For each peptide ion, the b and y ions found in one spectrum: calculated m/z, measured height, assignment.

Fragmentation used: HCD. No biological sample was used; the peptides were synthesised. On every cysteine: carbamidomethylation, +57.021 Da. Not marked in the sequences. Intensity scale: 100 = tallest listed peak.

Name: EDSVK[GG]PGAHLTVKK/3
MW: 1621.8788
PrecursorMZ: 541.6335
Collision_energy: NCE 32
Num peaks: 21
147.113 16 y1
245.077 9 b2
275.208 9 y2
332.109 5 b3
363.237 5 y6(2+)
374.276 2 y3
398.756 2 y7(2+)
427.266 6 y8(2+)
475.324 11 y4
475.793 100 y9(2+)
596.862 53 y10(2+)
646.396 4 y11(2+)
673.315 1 b5
689.912 10 y12(2+)
725.467 5 y6
738.894 1 b13(2+)
747.425 3 y13(2+)
796.504 2 y7
853.525 8 y8
950.578 35 y9
1192.716 1 y10

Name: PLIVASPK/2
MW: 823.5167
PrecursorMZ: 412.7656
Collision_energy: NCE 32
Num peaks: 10
147.113 22 y1
211.144 69 b2
244.166 100 y2
324.228 13 b3
331.198 26 y3
402.235 18 y4
423.297 2 b4
501.303 32 y5
614.387 66 y6
727.471 29 y7

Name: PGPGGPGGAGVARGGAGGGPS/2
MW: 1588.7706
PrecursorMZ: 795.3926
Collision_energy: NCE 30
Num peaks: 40
155.081 10 b2
203.103 10 y2
252.134 2 b3
260.124 3 y3
309.156 9 b4
366.177 25 b5
374.167 2 y5
445.204 2 y6
463.230 2 b6
520.251 2 b7
559.247 5 y8
577.273 2 b8
608.813 3 b16(2+)
612.808 11 y16(2+)
637.323 2 b17(2+)
641.318 6 y17(2+)
648.310 6 b9
665.834 6 b18(2+)
669.829 2 y18(2+)
694.345 9 b19(2+)
715.348 4 y9
718.355 100 y19(2+)
742.871 4 b20(2+)
746.866 39 y20(2+)
786.385 38 y10
804.400 3 b11
875.437 1 b12
885.454 2 y11
942.475 17 y12
1013.512 6 y13
1031.538 3 b13
1070.534 8 y14
1127.555 6 y15
1216.618 2 b16
1224.608 29 y16
1281.629 11 y17
1338.651 7 y18
1387.682 2 b19
1435.704 3 y19
1492.725 2 y20

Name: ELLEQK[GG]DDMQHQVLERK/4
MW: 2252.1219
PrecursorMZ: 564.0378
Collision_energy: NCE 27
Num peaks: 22
147.113 4 y1
243.134 49 b2
303.214 7 y2
390.213 5 y9(3+)
428.556 5 y10(3+)
432.257 10 y3
455.267 20 y7(2+)
519.296 14 y8(2+)
545.341 15 y4
547.611 45 y12(3+)
584.816 30 y9(2+)
590.297 50 y13(3+)
633.311 53 y14(3+)
642.330 47 y10(2+)
644.409 15 y5
671.006 74 y15(3+)
699.843 100 y11(2+)
708.700 7 y16(3+)
772.468 14 y6
820.912 18 y12(2+)
884.942 13 y13(2+)
909.526 6 y7

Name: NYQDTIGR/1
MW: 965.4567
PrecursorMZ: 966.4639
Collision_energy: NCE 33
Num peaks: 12
175.119 25 y1
232.140 8 y2
278.114 10 b2
345.224 9 y3
406.172 14 b3
446.272 100 y4
521.199 10 b4
561.299 7 y5
622.247 21 b5
689.358 6 y6
735.331 4 b6
852.421 6 y7

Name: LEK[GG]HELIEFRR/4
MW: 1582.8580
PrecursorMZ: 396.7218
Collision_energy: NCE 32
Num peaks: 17
175.119 19 y1
239.648 47 y3(2+)
243.134 8 b2
304.169 4 y4(2+)
360.711 12 y5(2+)
367.205 18 y8(3+)
417.253 28 y6(2+)
447.918 3 y9(3+)
478.288 5 y3
481.775 52 y7(2+)
485.272 4 b3
550.304 100 y8(2+)
607.331 5 y4
622.331 3 b4
720.415 3 y5
833.499 3 y6
962.542 3 y7

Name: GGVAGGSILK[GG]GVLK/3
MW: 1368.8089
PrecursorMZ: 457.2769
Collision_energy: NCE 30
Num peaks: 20
115.050 12 b2
147.113 34 y1
214.119 53 b3
260.197 26 y2
285.156 8 b4
329.716 2 y5(2+)
359.265 6 y3
386.258 12 y6(2+)
416.287 65 y4
442.800 14 y7(2+)
486.316 22 y8(2+)
514.827 15 y9(2+)
543.338 29 y10(2+)
578.856 42 y11(2+)
658.425 80 y5
771.509 100 y6
884.593 24 y7
971.625 8 y8
1028.646 7 y9
1085.668 7 y10